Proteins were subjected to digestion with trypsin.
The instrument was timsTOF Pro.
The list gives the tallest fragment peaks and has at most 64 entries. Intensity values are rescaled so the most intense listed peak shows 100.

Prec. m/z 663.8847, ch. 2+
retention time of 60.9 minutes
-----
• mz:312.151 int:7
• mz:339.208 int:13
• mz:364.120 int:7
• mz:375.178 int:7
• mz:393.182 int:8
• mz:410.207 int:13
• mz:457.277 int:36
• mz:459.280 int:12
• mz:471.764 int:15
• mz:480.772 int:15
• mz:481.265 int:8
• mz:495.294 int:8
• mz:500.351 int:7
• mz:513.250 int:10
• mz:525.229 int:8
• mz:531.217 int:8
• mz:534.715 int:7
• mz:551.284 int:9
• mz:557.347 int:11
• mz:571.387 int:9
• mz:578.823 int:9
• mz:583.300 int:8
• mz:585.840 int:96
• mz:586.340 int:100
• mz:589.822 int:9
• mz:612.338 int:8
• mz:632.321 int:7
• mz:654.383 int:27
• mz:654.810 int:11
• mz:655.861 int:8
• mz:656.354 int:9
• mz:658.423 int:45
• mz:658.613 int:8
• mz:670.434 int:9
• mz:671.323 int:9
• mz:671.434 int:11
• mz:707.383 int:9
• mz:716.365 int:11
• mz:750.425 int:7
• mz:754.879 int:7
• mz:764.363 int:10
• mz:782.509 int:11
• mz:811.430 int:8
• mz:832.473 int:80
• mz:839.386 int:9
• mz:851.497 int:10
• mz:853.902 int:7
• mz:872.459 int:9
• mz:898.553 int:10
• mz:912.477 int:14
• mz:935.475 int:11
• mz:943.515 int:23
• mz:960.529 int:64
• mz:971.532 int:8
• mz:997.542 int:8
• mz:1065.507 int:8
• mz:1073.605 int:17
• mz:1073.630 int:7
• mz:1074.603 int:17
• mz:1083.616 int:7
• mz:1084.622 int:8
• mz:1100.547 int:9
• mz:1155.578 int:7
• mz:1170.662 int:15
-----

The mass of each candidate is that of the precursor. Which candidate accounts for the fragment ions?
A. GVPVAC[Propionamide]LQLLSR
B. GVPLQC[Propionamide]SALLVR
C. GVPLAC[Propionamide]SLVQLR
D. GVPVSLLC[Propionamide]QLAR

Answer: B (GVPLQC[Propionamide]SALLVR). b and y ions matched to peaks: 3 for A, 10 for B, 5 for C and 3 for D.

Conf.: 99%
Fragment ions: 500.351 = y4 | 571.387 = y5 | 658.423 = y6 | 832.473 = y7 | 960.529 = y8 | 480.772 = y8^2+ | 1073.605 = y9 | 1170.662 = y10 | 585.840 = y10^2+ | 495.294 = b5 | 943.515 = y8-NH3 | 471.764 = y8-H2O^2+ | 513.250 = PLQC[Propionamide] internal | 586.340 = y10^2+ isotope | 1074.603 = y9 isotope